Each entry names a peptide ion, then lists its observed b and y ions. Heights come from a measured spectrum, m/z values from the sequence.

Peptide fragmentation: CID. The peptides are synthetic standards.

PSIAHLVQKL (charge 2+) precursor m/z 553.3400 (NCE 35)
185.092 (58) = b2
260.197 (17) = y2
298.176 (19) = b3
359.716 (2) = b7++
369.213 (49) = b4
388.255 (59) = y3
404.756 (20) = y7++
423.745 (7) = b8++
461.298 (90) = y8++
487.324 (76) = y4
504.814 (8) = y9++
506.272 (14) = b5
600.408 (37) = y5
619.356 (17) = b6
718.425 (19) = b7
737.467 (49) = y6
808.504 (100) = y7
846.483 (20) = b8
921.588 (29) = y8
974.578 (3) = b9
1008.620 (2) = y9

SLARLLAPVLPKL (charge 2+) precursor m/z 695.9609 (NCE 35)
260.197 (3) = y2
357.250 (25) = y3
411.763 (1) = b8++
470.334 (4) = y4
566.366 (2) = b11++
630.414 (10) = b12++
654.430 (5) = b6
666.455 (9) = y6
725.467 (14) = b7
737.492 (3) = y7
921.588 (14) = b9
1034.672 (100) = b10

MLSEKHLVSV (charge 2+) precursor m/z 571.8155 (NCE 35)
205.118 (11) = y2
245.132 (11) = b2
304.187 (4) = y3
332.164 (100) = b3
406.237 (4) = y7++
417.271 (7) = y4
420.226 (11) = b7++
449.753 (14) = y8++
461.206 (11) = b4
469.760 (46) = b8++
506.295 (25) = y9++
513.276 (32) = b9++
554.330 (71) = y5
682.425 (4) = y6
726.360 (7) = b6
811.467 (7) = y7
839.444 (11) = b7
898.499 (25) = y8
938.513 (29) = b8

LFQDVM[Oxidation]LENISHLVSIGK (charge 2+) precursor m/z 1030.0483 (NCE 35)
389.218 (3) = b3
404.250 (100) = y4
477.293 (5) = y9++
503.319 (51) = y5
504.245 (13) = b4
598.835 (8) = y11++
603.314 (5) = b5
616.403 (79) = y6
655.377 (5) = y12++
722.350 (15) = b12++
728.895 (8) = y13++
750.349 (8) = b6
753.462 (18) = y7
778.893 (15) = b13++
828.427 (8) = b14++
835.943 (21) = y15++
840.494 (38) = y8
863.433 (13) = b7
871.943 (13) = b15++
899.972 (18) = y16++
928.485 (13) = b16++
953.578 (18) = y9
956.995 (46) = b17++
973.506 (18) = y17++
992.476 (23) = b8
1067.621 (31) = y10
1106.519 (8) = b9
1196.663 (23) = y11
1219.603 (15) = b10
1306.635 (8) = b11
1309.747 (28) = y12
1443.694 (10) = b12
1456.783 (31) = y13
1555.851 (8) = y14
1556.778 (15) = b13
1655.846 (38) = b14
1670.878 (5) = y15
1742.878 (5) = b15
1855.962 (8) = b16
1912.984 (5) = b17

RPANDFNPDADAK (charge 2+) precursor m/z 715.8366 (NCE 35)
218.150 (19) = y2
254.161 (13) = b2
325.198 (11) = b3
333.177 (9) = y3
351.172 (9) = b6++
404.214 (26) = y4
439.241 (6) = b4
456.720 (4) = b8++
496.720 (2) = y9++
514.233 (4) = b9++
519.241 (4) = y5
549.752 (11) = b10++
554.268 (64) = b5
589.260 (19) = y11++
607.265 (9) = b11++
616.294 (47) = y6
637.786 (17) = y12++
642.784 (21) = b12++
701.337 (26) = b6
730.337 (9) = y7
815.379 (94) = b7
877.405 (55) = y8
912.432 (4) = b8
1027.459 (89) = b9
1098.496 (21) = b10
1177.512 (6) = y11
1213.523 (100) = b11
1274.565 (13) = y12
1284.560 (38) = b12

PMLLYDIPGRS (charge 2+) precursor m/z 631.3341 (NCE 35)
229.101 (21) = b2
319.172 (3) = y3
342.185 (44) = b3
416.225 (78) = y4
455.269 (27) = b4
517.287 (2) = y9++
529.309 (54) = y5
578.813 (27) = b10++
582.808 (2) = y10++
618.332 (19) = b5
644.336 (47) = y6
733.359 (33) = b6
807.400 (100) = y7
846.443 (27) = b7
920.484 (45) = y8
943.496 (2) = b8
1000.517 (1) = b9
1033.568 (42) = y9
1164.608 (4) = y10

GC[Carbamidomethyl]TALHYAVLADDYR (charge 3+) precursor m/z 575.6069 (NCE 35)
218.059 (3) = b2
319.107 (1) = b3
320.140 (6) = y5++
338.182 (15) = y2
376.682 (36) = y6++
426.217 (12) = y7++
437.697 (14) = b8++
453.209 (9) = y3
461.735 (2) = y8++
487.232 (60) = b9++
503.228 (2) = b5
543.774 (94) = b10++
568.236 (69) = y4
579.292 (1) = b11++
611.796 (2) = y10++
636.806 (12) = b12++
639.273 (100) = y5
640.287 (28) = b6
668.338 (5) = y11++
694.319 (12) = b13++
703.857 (8) = y12++
752.357 (44) = y6
754.381 (36) = y13++
775.851 (3) = b14++
803.350 (2) = b7
851.426 (12) = y7
874.388 (13) = b8
973.456 (33) = b9
1086.540 (4) = b10

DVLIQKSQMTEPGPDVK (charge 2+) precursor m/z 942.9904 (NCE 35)
328.187 (16) = b3
441.271 (9) = b4
456.761 (2) = b8++
458.261 (5) = y4
515.282 (4) = y5
569.329 (6) = b5
594.782 (11) = y11++
612.335 (100) = y6
658.829 (3) = y12++
697.424 (3) = b6
714.364 (10) = b13++
722.859 (16) = y13++
741.378 (10) = y7
762.890 (1) = b14++
779.401 (16) = y14++
784.456 (9) = b7
835.943 (18) = y15++
842.425 (16) = y8
869.938 (1) = b16++
885.477 (23) = y16++
912.515 (10) = b8
973.466 (17) = y9
1043.555 (7) = b9
1101.525 (10) = y10
1144.603 (7) = b10
1188.557 (62) = y11
1273.646 (48) = b11
1316.651 (31) = y12
1427.720 (12) = b13
1444.710 (18) = y13
1524.773 (1) = b14
1557.794 (4) = y14
1639.800 (39) = b15
1738.868 (2) = b16

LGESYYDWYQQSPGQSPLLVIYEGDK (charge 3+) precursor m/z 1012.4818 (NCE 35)
319.161 (2) = y3
448.204 (4) = y4
550.251 (4) = b5
573.824 (10) = y10++
611.267 (28) = y5
617.340 (6) = y11++
681.369 (2) = y12++
709.880 (2) = y13++
713.314 (9) = b6
724.351 (62) = y6
758.406 (100) = y14++
801.922 (39) = y15++
823.420 (29) = y7
828.341 (16) = b7
865.952 (19) = y16++
929.981 (37) = y17++
936.504 (19) = y8
1014.420 (2) = b8
1049.588 (3) = y9
1104.552 (21) = y19++
1146.641 (47) = y10
1162.066 (16) = y20++
1177.484 (28) = b9
1233.672 (38) = y11
1243.597 (11) = y21++
1305.542 (16) = b10
1325.129 (2) = y22++
1361.731 (3) = y12
1368.645 (3) = y23++
1418.753 (4) = y13
1433.601 (31) = b11
1515.805 (15) = y14
1520.633 (40) = b12
1602.837 (4) = y15
1674.707 (3) = b14
1802.766 (4) = b15
1889.798 (4) = b16

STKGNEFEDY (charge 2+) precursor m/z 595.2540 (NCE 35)
182.081 (36) = y1
244.627 (20) = b5++
297.108 (60) = y2
426.151 (24) = y3
447.204 (8) = b8++
488.246 (8) = b5
501.214 (12) = y8++
504.717 (84) = b9++
573.219 (16) = y4
702.262 (4) = y5
764.357 (52) = b7
816.305 (28) = y6
893.400 (100) = b8
1008.427 (92) = b9